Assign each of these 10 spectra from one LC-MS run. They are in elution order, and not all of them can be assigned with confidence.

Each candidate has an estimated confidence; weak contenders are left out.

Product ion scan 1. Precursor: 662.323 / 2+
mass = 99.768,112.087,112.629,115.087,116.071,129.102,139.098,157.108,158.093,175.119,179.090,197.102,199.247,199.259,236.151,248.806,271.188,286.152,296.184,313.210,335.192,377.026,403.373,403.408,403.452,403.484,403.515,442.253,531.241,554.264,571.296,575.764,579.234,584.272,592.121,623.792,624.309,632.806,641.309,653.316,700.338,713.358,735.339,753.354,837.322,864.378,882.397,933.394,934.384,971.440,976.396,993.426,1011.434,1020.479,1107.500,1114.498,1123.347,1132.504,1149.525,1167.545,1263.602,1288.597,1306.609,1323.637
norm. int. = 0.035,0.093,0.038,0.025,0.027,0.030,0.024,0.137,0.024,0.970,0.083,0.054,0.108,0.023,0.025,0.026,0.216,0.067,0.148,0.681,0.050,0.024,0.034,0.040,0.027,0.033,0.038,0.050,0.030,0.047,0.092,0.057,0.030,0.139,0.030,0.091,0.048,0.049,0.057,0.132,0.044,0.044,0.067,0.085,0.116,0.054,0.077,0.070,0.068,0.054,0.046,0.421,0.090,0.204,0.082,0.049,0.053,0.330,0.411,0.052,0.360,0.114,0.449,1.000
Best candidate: RREEEVAQER with a sodium ion in place of a proton (+21.982 Da) (unlocalised) [highly likely]
Measured neutral mass: 1322.631 Da
Ions assigned:
m/z 112.087: imm. R-NH3
m/z 157.108: y1-H2O
m/z 158.093: y1-NH3
m/z 175.119: y1
m/z 286.152: internal RE
m/z 296.184: b2-NH3
m/z 313.210: b2
m/z 442.253: b3
m/z 554.264: b4-NH3
m/z 571.296: b4
m/z 575.764: y9-NH3^2+
m/z 584.272: y9^2+
m/z 624.309: y5
m/z 653.316: precursor-H2O^2+
m/z 700.338: b5
m/z 735.339: y6-H2O
m/z 753.354: y6
m/z 864.378: y7-H2O
m/z 882.397: y7
m/z 993.426: y8-H2O
m/z 1011.434: y8
m/z 1132.504: b9-NH3
m/z 1149.525: b9
m/z 1167.545: y9
m/z 1323.637: precursor

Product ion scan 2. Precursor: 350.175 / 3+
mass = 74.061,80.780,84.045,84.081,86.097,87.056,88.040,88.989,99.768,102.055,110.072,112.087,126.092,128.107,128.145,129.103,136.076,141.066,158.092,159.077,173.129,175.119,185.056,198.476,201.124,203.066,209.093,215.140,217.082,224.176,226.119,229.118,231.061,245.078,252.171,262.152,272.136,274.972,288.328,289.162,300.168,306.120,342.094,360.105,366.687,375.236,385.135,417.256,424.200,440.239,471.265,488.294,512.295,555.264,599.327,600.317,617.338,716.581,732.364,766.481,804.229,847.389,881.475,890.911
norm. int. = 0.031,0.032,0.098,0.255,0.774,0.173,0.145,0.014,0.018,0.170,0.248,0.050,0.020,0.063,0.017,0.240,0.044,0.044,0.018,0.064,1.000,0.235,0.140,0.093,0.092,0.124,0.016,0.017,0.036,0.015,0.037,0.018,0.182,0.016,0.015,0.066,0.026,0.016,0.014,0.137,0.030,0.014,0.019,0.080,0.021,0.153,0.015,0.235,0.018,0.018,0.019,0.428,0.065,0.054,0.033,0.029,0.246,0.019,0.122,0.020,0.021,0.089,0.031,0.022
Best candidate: SLDDEAKNR at M+1 [almost certain]
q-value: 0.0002; Measured neutral mass: 1047.503 Da (M+1 peak)
Ions assigned:
m/z 84.045: imm. E-H2O
m/z 84.081: imm. K-NH3
m/z 86.097: imm. L/I
m/z 87.056: imm. N
m/z 88.040: imm. D
m/z 102.055: imm. E
m/z 112.087: imm. R-NH3
m/z 158.092: y1-NH3
m/z 173.129: a2
m/z 175.119: y1
m/z 201.124: b2
m/z 203.066: internal DD-CO
m/z 217.082: internal DE-CO
m/z 229.118: internal LD
m/z 231.061: internal DD
m/z 245.078: internal DE
m/z 272.136: y2-NH3
m/z 289.162: y2
m/z 300.168: y5-H2O^2+
m/z 342.094: internal DDE-H2O
m/z 360.105: internal DDE
m/z 366.687: y6^2+
m/z 417.256: y3
m/z 424.200: y7^2+
m/z 471.265: y4-NH3
m/z 488.294: y4
m/z 599.327: y5-H2O
m/z 617.338: y5
m/z 732.364: y6
m/z 847.389: y7

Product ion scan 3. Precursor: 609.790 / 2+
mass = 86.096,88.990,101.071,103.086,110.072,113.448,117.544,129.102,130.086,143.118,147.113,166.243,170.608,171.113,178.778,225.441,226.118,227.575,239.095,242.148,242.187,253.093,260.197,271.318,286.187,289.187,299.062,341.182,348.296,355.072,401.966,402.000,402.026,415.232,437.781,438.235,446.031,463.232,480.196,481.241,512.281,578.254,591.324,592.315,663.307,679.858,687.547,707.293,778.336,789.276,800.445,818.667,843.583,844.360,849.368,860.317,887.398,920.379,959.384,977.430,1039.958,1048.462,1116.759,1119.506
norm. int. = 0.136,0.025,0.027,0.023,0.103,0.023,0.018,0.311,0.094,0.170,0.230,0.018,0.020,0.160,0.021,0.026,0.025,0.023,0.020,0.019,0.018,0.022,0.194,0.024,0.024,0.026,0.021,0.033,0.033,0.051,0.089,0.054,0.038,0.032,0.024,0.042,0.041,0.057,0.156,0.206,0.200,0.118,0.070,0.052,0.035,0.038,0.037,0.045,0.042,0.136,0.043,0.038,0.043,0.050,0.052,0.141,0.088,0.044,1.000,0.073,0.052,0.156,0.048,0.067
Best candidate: VAAQADEHDIK + a sodium ion in place of a proton (+21.982 Da) (site open) [highly likely]
Measured neutral mass: 1217.565 Da
Ions assigned:
m/z 86.096: imm. L/I
m/z 101.071: imm. Q
m/z 110.072: imm. H
m/z 129.102: y1-H2O
m/z 130.086: y1-NH3
m/z 143.118: a2
m/z 147.113: y1
m/z 171.113: b2
m/z 242.148: b3
m/z 242.187: y2-H2O
m/z 253.093: internal HD
m/z 260.197: y2
m/z 480.196: b9^2+
m/z 512.281: y4
m/z 663.307: y5
m/z 707.293: b7
m/z 778.336: y6
m/z 844.360: b8
m/z 849.368: y7
m/z 959.384: b9
m/z 977.430: y8
m/z 1048.462: y9
m/z 1119.506: y10

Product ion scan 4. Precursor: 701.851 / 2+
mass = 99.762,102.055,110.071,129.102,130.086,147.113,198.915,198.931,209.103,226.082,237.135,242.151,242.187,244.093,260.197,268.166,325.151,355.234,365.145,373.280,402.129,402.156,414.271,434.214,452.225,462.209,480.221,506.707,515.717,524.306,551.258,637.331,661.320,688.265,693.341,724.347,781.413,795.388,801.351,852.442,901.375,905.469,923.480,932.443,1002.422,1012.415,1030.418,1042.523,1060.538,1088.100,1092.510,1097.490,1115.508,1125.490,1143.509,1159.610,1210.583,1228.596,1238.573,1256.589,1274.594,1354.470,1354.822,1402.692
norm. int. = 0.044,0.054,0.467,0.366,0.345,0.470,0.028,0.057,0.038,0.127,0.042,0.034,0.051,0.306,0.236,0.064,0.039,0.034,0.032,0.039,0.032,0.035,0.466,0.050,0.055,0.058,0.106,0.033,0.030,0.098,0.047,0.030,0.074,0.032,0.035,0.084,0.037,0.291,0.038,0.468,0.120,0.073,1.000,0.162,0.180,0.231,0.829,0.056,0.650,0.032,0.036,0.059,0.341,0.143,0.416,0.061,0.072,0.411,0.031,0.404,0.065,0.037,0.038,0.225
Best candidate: ENVHAAQEELLK, carrying a sodium ion in place of a proton (+21.982 Da) at an undetermined site [highly likely]
Measured neutral mass: 1401.687 Da
Ions assigned:
m/z 102.055: a1
m/z 110.071: imm. H
m/z 129.102: y1-H2O
m/z 130.086: y1-NH3
m/z 147.113: y1
m/z 209.103: internal HA
m/z 226.082: b2-H2O
m/z 237.135: internal VH
m/z 242.187: y2-H2O
m/z 244.093: b2
m/z 260.197: y2
m/z 325.151: b3-H2O
m/z 373.280: y3
m/z 452.225: a4
m/z 462.209: b4-H2O
m/z 480.221: b4
m/z 506.707: b9-H2O^2+
m/z 515.717: b9^2+
m/z 551.258: b5
m/z 637.331: y11^2+
m/z 693.341: precursor-NH3^2+
m/z 781.413: y6
m/z 852.442: y7
m/z 901.375: b8
m/z 905.469: y8-H2O
m/z 923.480: y8
m/z 1002.422: a9
m/z 1012.415: b9-H2O
m/z 1030.418: b9
m/z 1042.523: y9-H2O
m/z 1060.538: y9
m/z 1115.508: a10
m/z 1125.490: b10-H2O
m/z 1143.509: b10
m/z 1159.610: y10
m/z 1228.596: a11
m/z 1238.573: b11-H2O
m/z 1256.589: b11
m/z 1402.692: precursor

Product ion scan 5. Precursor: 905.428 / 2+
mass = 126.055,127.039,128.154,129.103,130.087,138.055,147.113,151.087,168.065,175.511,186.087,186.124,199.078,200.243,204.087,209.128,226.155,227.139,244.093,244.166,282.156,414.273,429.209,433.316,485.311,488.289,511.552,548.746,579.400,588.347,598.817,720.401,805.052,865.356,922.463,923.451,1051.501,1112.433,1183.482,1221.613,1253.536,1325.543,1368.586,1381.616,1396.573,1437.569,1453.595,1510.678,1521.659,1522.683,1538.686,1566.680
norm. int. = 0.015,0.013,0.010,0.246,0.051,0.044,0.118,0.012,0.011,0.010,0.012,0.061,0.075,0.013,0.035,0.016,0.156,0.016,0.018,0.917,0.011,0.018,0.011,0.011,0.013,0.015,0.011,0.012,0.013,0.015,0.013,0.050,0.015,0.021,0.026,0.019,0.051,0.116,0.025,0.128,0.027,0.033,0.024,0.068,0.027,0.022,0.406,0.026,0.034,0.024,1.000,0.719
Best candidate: GKNEC(+57.02)GIESDVNAGIPK plus a sodium ion in place of a proton (+21.982 Da), site not determined [highly likely]
Measured neutral mass: 1808.841 Da
Ions assigned:
m/z 129.103: y1-H2O
m/z 130.087: y1-NH3
m/z 147.113: y1
m/z 186.087: internal NA
m/z 186.124: b2
m/z 226.155: y2-H2O
m/z 227.139: y2-NH3
m/z 244.093: internal NE
m/z 244.166: y2
m/z 282.156: b3-H2O
m/z 414.273: y4
m/z 429.209: b4
m/z 485.311: y5
m/z 922.463: y9
m/z 1051.501: y10
m/z 1112.433: b10
m/z 1221.613: y12
m/z 1325.543: b12
m/z 1368.586: a13
m/z 1396.573: b13
m/z 1453.595: b14
m/z 1510.678: y14
m/z 1538.686: a15
m/z 1566.680: b15

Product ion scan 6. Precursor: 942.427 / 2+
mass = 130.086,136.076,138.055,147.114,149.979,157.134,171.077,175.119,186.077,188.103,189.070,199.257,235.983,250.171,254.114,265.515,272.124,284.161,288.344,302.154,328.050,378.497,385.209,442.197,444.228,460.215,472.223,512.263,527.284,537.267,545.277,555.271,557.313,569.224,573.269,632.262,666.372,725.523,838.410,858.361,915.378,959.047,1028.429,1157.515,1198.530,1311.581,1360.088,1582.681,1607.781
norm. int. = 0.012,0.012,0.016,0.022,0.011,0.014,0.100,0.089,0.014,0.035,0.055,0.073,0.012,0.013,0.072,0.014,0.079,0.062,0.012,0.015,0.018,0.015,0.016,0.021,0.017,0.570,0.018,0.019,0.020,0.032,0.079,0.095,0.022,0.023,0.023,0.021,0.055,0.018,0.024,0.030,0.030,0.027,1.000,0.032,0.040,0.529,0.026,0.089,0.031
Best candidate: MGLP(+15.99)GTP(+15.99)GIP(+15.99)GPEGDP(+15.99)GDR [more likely than not]
Measured neutral mass: 1882.839 Da
Ions assigned:
m/z 171.077: internal P(+15.99)G
m/z 175.119: y1
m/z 189.070: b2
m/z 254.114: internal P(+15.99)GT-H2O
m/z 272.124: internal P(+15.99)GT
m/z 284.161: internal GLP(+15.99)
m/z 302.154: b3
m/z 385.209: internal LP(+15.99)GT
m/z 444.228: a5
m/z 460.215: y4
m/z 472.223: b5
m/z 545.277: a6
m/z 569.224: internal P(+15.99)GPEGD
m/z 573.269: b6
m/z 632.262: y6
m/z 838.410: b9-H2O
m/z 858.361: y8
m/z 915.378: y9
m/z 1028.429: y10
m/z 1198.530: y12
m/z 1311.581: y13
m/z 1582.681: y16

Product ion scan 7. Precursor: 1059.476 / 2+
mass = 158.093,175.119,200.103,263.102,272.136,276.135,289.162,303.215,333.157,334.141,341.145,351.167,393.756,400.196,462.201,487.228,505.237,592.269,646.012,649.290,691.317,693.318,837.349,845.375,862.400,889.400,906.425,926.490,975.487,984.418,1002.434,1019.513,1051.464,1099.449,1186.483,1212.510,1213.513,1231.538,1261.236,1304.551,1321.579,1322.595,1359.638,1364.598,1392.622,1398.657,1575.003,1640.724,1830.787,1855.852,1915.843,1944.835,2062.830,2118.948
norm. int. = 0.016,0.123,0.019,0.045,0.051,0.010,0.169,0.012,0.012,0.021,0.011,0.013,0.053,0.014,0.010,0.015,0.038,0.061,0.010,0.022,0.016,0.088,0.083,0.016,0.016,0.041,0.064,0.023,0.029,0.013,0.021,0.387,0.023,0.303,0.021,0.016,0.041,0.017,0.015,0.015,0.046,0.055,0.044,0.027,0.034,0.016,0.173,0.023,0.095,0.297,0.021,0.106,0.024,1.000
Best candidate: FDAQGFAPQDINVTSSENR, carrying a sodium ion in place of a proton (+21.982 Da) at an undetermined site [highly likely]
Measured neutral mass: 2116.937 Da
Ions assigned:
m/z 158.093: y1-NH3
m/z 175.119: y1
m/z 200.103: internal AQ
m/z 263.102: b2
m/z 272.136: y2-NH3
m/z 276.135: internal GFA
m/z 289.162: y2
m/z 333.157: internal QGF
m/z 334.141: b3
m/z 400.196: y3-H2O
m/z 462.201: b4
m/z 487.228: y4-H2O
m/z 505.237: y4
m/z 592.269: y5
m/z 691.317: y12^2+
m/z 693.318: y6
m/z 889.400: y8-NH3
m/z 906.425: y8
m/z 1019.513: y9
m/z 1099.449: b10
m/z 1364.598: y12-NH3
m/z 1855.852: y17

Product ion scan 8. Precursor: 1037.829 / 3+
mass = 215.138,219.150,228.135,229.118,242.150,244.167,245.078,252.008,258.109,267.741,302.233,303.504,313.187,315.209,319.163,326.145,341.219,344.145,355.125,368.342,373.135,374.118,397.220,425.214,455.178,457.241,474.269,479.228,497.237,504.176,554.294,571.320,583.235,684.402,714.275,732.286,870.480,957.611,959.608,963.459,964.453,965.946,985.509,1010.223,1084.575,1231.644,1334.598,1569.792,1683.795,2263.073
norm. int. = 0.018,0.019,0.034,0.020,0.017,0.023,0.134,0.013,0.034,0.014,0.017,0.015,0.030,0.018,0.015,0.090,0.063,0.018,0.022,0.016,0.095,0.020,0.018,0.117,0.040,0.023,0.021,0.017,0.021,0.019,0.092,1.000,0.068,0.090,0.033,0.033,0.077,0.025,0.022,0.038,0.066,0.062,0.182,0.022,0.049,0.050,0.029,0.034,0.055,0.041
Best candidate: EVDEQMLNVQNKN(+0.98)SSYFVDWIPNNVK [more likely than not]; else EVDEQMLNVQN(+0.98)KNSSYFVDWIPNNVK [less likely]
Measured neutral mass: 3110.465 Da
Ions assigned, taking the likeliest candidate:
m/z 228.135: internal LN
m/z 229.118: b2
m/z 245.078: internal DE
m/z 258.109: internal EQ
m/z 326.145: internal PNN
m/z 344.145: b3
m/z 355.125: internal DEQ-H2O
m/z 373.135: internal DEQ
m/z 397.220: internal WIP
m/z 425.214: internal PNNV
m/z 455.178: b4-H2O
m/z 457.241: y4-NH3
m/z 474.269: y4
m/z 497.237: internal SYFV
m/z 504.176: internal DEQM
m/z 554.294: y5-NH3
m/z 571.320: y5
m/z 583.235: b5-H2O
m/z 684.402: y6
m/z 714.275: b6-H2O
m/z 732.286: b6
m/z 870.480: y7
m/z 985.509: y8
m/z 1084.575: y9
m/z 1231.644: y10
m/z 1683.795: y14

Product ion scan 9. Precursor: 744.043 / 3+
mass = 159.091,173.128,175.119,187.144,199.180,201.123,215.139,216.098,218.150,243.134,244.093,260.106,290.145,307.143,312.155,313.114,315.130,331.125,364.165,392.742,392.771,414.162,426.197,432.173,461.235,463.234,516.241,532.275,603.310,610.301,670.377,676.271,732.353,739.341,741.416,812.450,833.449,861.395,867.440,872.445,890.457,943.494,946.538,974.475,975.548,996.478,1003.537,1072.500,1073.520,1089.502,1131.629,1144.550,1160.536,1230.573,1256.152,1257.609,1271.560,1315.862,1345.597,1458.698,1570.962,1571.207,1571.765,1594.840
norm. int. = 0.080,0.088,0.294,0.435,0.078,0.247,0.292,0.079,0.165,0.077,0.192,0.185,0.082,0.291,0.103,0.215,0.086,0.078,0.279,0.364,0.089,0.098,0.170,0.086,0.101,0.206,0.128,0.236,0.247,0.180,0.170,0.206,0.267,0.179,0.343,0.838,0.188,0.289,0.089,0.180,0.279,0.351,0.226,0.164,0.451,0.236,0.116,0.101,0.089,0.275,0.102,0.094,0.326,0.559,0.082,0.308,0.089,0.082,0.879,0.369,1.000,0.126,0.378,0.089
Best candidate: ITDQSILLDSFEKEFVGC(+57.02)K at M+1 [almost certain]
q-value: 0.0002; Measured neutral mass: 2229.107 Da (M+1 peak)
Ions assigned:
m/z 187.144: a2
m/z 215.139: b2
m/z 307.143: y2
m/z 312.155: b3-H2O
m/z 313.114: internal DQS-H2O
m/z 331.125: internal DQS
m/z 364.165: y3
m/z 432.173: internal TDQS
m/z 463.234: y4
m/z 610.301: y5
m/z 739.341: y6
m/z 867.440: y7
m/z 996.478: y8
m/z 1230.573: y10
m/z 1345.597: y11
m/z 1458.698: y12
m/z 1571.765: y13

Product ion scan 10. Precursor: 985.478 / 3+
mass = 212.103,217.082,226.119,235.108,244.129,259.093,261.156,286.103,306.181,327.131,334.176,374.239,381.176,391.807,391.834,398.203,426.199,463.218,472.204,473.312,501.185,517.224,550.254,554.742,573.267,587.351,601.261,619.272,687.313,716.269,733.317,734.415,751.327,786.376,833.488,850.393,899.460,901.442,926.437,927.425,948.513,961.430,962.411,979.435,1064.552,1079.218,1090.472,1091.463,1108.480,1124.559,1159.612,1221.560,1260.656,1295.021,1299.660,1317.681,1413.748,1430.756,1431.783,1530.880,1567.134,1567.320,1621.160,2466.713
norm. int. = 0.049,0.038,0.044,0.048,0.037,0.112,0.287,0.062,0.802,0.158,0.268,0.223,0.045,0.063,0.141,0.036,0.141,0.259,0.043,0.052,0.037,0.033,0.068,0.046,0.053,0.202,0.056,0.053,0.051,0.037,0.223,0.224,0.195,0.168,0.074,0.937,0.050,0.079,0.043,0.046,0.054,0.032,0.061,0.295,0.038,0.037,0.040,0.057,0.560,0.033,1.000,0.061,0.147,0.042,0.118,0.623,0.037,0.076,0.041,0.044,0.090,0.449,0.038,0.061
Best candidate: (+57.02)-YLESSNVEELSSELGTPNDVFNVINK [more likely than not]
Measured neutral mass: 2953.412 Da
Ions assigned:
m/z 212.103: internal PN
m/z 217.082: internal ES
m/z 244.129: y2-NH3
m/z 259.093: internal EE
m/z 261.156: y2
m/z 306.181: a2
m/z 327.131: internal PND
m/z 334.176: b2
m/z 374.239: y3
m/z 426.199: internal PNDV
m/z 463.218: b3
m/z 472.204: internal NVEE
m/z 473.312: y4
m/z 550.254: b4
m/z 573.267: internal PNDVF
m/z 587.351: y5
m/z 619.272: b5-H2O
m/z 687.313: internal PNDVFN
m/z 733.317: b6-H2O
m/z 734.415: y6
m/z 751.327: b6
m/z 833.488: y7
m/z 850.393: b7
m/z 948.513: y8
m/z 961.430: b8-H2O
m/z 962.411: b8-NH3
m/z 979.435: b8
m/z 1090.472: b9-H2O
m/z 1108.480: b9
m/z 1159.612: y10
m/z 1221.560: b10
m/z 1260.656: y11
m/z 1299.660: y12-H2O
m/z 1317.681: y12
m/z 1413.748: y13-NH3
m/z 1430.756: y13

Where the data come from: The sample was taken from Schistosoma mansoni. Adult worms perfused from mice at 45 days, fixed in RNAlater, microdissected; sonicated, RapiGest denaturation, reduction/alkylation, trypsin digestion; nano-LC-MS/MS DDA on Q Exactive HF, Orbitrap Fusion (CID/HCD) or Q Exactive (geLC). Experimental condition: material: esophageal fragment; time: adult, 45 days after mouse infection. Digestion: trypsin.